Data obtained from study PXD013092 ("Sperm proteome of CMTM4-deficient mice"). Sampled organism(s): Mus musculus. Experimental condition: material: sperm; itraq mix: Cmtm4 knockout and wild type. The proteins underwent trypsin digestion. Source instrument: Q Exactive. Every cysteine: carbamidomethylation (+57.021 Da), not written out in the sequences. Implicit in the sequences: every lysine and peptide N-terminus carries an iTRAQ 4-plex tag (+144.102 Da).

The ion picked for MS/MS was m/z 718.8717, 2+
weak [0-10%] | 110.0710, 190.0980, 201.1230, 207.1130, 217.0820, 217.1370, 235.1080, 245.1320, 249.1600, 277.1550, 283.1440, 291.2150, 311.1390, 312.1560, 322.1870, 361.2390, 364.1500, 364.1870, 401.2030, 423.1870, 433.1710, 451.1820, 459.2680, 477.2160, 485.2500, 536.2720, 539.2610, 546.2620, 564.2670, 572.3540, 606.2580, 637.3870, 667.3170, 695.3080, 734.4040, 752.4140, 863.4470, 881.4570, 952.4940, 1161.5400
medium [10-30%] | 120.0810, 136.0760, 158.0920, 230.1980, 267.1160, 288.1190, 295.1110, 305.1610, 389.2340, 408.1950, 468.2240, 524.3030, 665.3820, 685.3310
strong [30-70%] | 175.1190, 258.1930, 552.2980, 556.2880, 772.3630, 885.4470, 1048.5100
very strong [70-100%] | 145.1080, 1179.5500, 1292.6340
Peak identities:
120.0810 → imm F
136.0760 → imm Y
145.1080 → tag ion
158.0920 → y1-NH3+
175.1190 → y1+
201.1230 → int. LS
207.1130 → int. AY-CO
217.0820 → int. SE
230.1980 → a1+
235.1080 → int. AY
249.1600 → int. YL-CO
258.1930 → b1+
267.1160 → int. MY-CO
277.1550 → int. YL
283.1440 → int. YF-CO
288.1190 → int. SEA
295.1110 → int. MY
305.1610 → y2-NH3+
311.1390 → int. YF
322.1870 → y2+
361.2390 → a2+
364.1500 → int. EAY
364.1870 → int. YLS
389.2340 → b2+
401.2030 → int. LSEA
408.1950 → int. MYL
451.1820 → int. SEAY
468.2240 → y3-NH3+
485.2500 → y3+
524.3030 → a3+
539.2610 → y4-NH3+
552.2980 → b3+
556.2880 → y4+
637.3870 → a4+
665.3820 → b4+
667.3170 → y5-H2O+
685.3310 → y5+
734.4040 → b5-H2O+
752.4140 → b5+
772.3630 → y6+
863.4470 → b6-H2O+
881.4570 → b6+
885.4470 → y7+
952.4940 → b7+
1048.5100 → y8+
1161.5400 → y9-H2O+
1179.5500 → y9+
Peptide: IMYLSEAYFR (99%)
Mods: only the fixed ones
Chemical formula: C65[13C]3H101N14[15N]O17S
Error: -0.2 ppm
Intensity explained: 85%
Bond coverage: 9 of 9
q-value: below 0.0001
Measured neutral mass: 1435.729 Da
Order not shown by the fragments: none